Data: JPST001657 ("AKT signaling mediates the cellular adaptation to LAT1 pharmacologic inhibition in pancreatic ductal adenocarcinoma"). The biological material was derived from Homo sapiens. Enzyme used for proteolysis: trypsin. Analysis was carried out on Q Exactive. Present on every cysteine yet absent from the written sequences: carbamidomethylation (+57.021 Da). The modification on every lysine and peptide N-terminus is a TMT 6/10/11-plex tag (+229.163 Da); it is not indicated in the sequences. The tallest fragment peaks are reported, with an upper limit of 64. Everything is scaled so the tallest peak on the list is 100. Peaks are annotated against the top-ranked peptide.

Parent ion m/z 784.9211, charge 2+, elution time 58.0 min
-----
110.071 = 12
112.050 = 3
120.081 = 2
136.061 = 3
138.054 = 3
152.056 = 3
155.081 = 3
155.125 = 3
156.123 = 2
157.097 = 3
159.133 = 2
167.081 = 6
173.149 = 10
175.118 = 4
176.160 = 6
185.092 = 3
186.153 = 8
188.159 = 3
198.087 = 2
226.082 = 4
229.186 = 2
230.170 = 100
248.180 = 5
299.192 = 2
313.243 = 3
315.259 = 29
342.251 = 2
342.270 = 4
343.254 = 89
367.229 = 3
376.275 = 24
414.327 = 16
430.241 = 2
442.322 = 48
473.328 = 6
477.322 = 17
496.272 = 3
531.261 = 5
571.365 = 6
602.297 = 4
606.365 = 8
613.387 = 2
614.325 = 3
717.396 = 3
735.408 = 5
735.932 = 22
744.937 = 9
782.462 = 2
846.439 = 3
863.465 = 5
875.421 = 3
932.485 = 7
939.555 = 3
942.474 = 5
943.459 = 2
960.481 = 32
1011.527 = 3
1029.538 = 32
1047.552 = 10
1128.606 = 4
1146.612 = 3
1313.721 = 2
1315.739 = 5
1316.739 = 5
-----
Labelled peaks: tag ion 230.17; a1 315.26; b1 343.25; y1 376.28; a2 414.33; b2 442.32; y2 477.32; y3 606.37; y4-18 717.40; y4 735.41; prec-98^2 735.93; y5-17 846.44; y5 863.47; y6-98 932.49; y7-98 1029.54; y8-98 1128.61
Best candidate: LVPS[Phospho]QEETK (high, 99%)
Mods: phosphorylation on S4
Chemical formula: C60[13C]8H116N13[15N]2O24P
Precursor error: +0.8 ppm
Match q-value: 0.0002
Measured neutral mass: 1567.828 Da